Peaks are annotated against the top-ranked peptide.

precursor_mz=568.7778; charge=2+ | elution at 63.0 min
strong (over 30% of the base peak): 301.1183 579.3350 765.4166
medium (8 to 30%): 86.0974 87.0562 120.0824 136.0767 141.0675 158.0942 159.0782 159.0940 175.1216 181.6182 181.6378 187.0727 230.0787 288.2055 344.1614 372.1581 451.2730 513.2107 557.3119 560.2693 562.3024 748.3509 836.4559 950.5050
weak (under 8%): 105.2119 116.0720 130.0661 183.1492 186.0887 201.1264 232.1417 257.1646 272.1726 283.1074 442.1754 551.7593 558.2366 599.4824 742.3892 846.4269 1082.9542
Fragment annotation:
- y1, 175.1216
- y2, 288.2055
- y3, 451.2730
- y4, 579.3350
- y5, 765.4166
- y6, 836.4559
- y7, 950.5050
- b2, 187.0727
- b3, 301.1183
- b4, 372.1581
- b5, 558.2366
- y1-NH3, 158.0942
- y4-NH3, 562.3024
- b3-H2O, 283.1074
- a2, 159.0782
- a4, 344.1614
- precursor-NH3(2+), 560.2693
- internal NA, 186.0887
- internal DN, 230.0787
- immonium L/I, 86.0974
- immonium N, 87.0562
- immonium Y, 136.0767
- immonium W, 159.0940
Top hit: ADNAWQYLR
Confidence: 0.99
Modifications: none | Chemical formula: C51H73N15O15 | Precursor error: -0.0 ppm | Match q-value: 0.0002 | Measured neutral mass: 1135.541 Da | Order not shown by the fragments: A1-D2

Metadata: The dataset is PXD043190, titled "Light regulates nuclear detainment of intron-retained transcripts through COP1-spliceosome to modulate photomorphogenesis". The biological material was derived from Arabidopsis thaliana. Recorded for this sample: genotype: DCS3 overexpression (HA tag); treatment: immunoprecipitation bait DCS3 (HA tag). Digestion of the proteins employed trypsin. Data were collected with HCD fragmentation on Orbitrap Fusion.